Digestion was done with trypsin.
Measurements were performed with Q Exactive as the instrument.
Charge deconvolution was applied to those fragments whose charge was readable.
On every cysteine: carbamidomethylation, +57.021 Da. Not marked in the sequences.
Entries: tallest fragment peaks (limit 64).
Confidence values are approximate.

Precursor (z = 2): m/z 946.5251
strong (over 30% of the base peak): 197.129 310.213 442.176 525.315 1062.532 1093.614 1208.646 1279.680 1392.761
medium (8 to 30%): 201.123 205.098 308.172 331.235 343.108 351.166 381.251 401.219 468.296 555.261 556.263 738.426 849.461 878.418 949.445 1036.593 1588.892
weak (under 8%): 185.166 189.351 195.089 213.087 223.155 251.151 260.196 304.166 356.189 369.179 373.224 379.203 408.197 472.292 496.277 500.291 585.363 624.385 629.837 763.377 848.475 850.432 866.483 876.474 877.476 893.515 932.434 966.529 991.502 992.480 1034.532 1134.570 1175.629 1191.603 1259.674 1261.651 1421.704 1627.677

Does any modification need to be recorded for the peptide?
No modifications to list.

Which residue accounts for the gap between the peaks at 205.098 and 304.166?
Between the peaks lies a gap of 99.068, matching valine (V), for which the residue mass is 99.068.

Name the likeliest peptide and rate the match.
FGVPVIADGGIQNVGHIAK - 0.99

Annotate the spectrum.
- 195.089: internal GH
- 197.129: internal VP
- 201.123: y2-NH3
- 205.098: b2
- 223.155: internal HI-CO
- 251.151: internal HI
- 304.166: b3
- 308.172: internal GHI
- 310.213: internal PVI
- 331.235: y3
- 373.224: a4
- 381.251: internal PVIA
- 401.219: b4
- 408.197: internal NVGH
- 468.296: y4
- 472.292: a5
- 496.277: internal PVIAD
- 500.291: b5
- 525.315: y5
- 624.385: y6
- 738.426: y7
- 849.461: y8-NH3
- 866.483: y8
- 1036.593: y10
- 1093.614: y11
- 1208.646: y12
- 1279.680: y13
- 1392.761: y14
- 1588.892: y16

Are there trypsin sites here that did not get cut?
Zero.

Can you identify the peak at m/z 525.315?
The annotation at m/z 525.315 is y5, which stands for the last 5 residues (GHIAK), charge 1+.

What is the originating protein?
Inosine-5'-monophosphate dehydrogenase 2 (IMPDH2, P12268), residues 357 to 375.